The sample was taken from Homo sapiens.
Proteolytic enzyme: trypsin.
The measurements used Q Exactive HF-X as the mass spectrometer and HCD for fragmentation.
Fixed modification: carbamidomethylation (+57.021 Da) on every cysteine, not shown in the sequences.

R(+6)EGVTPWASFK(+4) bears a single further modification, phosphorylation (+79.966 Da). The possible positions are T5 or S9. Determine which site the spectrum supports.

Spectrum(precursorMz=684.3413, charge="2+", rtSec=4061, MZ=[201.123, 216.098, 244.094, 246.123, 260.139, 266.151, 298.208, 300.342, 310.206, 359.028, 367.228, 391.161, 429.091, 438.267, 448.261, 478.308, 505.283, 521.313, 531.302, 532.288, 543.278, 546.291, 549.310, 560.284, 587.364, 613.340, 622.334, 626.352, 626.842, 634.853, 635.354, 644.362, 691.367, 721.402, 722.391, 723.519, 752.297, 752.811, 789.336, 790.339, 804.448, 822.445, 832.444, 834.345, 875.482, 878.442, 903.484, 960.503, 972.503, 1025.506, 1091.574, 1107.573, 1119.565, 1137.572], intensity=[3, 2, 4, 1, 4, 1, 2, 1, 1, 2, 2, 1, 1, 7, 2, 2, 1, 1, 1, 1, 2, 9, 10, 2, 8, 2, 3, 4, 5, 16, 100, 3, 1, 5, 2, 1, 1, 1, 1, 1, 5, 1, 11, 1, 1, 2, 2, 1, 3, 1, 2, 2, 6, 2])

The site turns out to be S9: R(+6)EGVTPWAS(ph)FK(+4). Take b5 at 549.310, b7 at 832.444 and b8 at 903.484: this evidence fits S9 and not T5.

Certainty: 99%
Ion assignments:
  201.123 int. VT
  266.151 b5-H2O^2
  298.208 y2
  367.228 y3-H3PO4
  438.267 y4-H3PO4
  448.261 b4
  521.313 a5
  531.302 b5-H2O
  532.288 b5-NH3
  549.310 b5
  560.284 b10-H3PO4^2
  635.354 prec-H3PO4^2
  721.402 y6-H3PO4
  804.448 a7
  822.445 y7-H3PO4
  832.444 b7
  875.482 a8
  903.484 b8
  972.503 b9-H3PO4
  1107.573 y10-H3PO4
  1119.565 b10-H3PO4